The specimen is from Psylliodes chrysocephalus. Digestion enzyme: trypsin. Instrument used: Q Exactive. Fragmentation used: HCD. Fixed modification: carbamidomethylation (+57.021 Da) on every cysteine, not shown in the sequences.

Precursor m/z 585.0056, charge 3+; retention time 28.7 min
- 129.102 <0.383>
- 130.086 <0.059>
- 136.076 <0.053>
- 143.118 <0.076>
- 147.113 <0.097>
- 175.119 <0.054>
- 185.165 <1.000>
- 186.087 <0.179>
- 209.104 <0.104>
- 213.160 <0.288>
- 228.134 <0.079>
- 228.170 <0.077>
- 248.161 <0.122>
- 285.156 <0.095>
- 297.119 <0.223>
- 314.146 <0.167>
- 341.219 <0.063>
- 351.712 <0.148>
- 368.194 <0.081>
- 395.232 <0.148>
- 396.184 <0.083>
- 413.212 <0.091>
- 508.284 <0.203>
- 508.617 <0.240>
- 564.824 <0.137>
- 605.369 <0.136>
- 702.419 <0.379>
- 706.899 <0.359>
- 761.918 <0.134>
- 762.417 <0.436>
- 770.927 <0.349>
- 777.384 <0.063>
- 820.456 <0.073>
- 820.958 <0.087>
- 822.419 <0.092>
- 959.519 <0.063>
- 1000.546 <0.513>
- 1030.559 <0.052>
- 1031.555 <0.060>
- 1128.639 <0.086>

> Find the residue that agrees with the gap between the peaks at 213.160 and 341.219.
Gap of 128.059 observed, consistent with residue mass 128.059 for glutamine (Q).

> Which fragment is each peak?
129.102  y1-H2O
130.086  y1-NH3
147.113  y1
185.165  a2
186.087  QG internal
213.160  b2
228.134  VQ internal
228.170  VK internal
248.161  y2
285.156  VQG internal
314.146  QGQ internal
341.219  b3
351.712  y6²⁺
395.232  y3
413.212  VQGQ internal
508.284  b5-H2O
564.824  y10²⁺
605.369  y5
702.419  y6
706.899  y13²⁺
761.918  y14-H2O²⁺
762.417  y14-NH3²⁺
770.927  y14²⁺
820.456  y15²⁺
820.958  y15²⁺+i
1000.546  y9
1128.639  y10

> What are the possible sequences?
LVQGQVKPSNPPIFTK - very high

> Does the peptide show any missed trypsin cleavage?
Missed sites: 0.

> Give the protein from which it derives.
Titin (PSYICH_LOCUS13344, A0A9P0D1M7), residues 4403 to 4418.

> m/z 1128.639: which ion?
The signal at m/z 1128.639 is annotated y10: the last 10 residues (KPSNPPIFTK), charge 1+.